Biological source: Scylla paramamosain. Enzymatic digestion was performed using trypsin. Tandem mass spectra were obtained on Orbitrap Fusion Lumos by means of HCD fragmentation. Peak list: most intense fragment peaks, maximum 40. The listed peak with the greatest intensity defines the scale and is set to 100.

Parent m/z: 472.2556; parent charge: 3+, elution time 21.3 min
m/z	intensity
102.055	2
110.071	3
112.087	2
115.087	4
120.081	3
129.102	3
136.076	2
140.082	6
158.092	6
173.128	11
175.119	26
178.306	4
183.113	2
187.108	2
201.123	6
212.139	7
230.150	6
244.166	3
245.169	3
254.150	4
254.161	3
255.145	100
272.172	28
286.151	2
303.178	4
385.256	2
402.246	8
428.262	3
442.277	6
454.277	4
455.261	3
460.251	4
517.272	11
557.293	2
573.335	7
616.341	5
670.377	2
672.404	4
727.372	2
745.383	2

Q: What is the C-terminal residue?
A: R (arginine).

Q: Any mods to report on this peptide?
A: No, there is none to report.

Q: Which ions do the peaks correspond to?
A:
* 175.12 = y1 +R
* 303.18 = y2 +Q
* 402.25 = y3 +V
* 517.27 = y4 +D
* 616.34 = y5 +V
* 745.38 = y6 +E
* 557.29 = b5
* 670.38 = b6 +I
* 158.09 = y1-NH3
* 286.15 = y2-NH3
* 727.37 = y6-H2O
* 102.06 = imm E
* 112.09 = imm R-NH3

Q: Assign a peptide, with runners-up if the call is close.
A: KLEEGIEVDVQR (99%)

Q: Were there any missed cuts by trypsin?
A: Number missed: 1, directly after K1.

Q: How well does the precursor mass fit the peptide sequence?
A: By calculation the m/z is 472.2561, which means an error of -1.0 ppm.

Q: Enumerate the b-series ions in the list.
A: b5 and b6.

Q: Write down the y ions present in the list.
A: y1, y2, y3, y4, y5 and y6.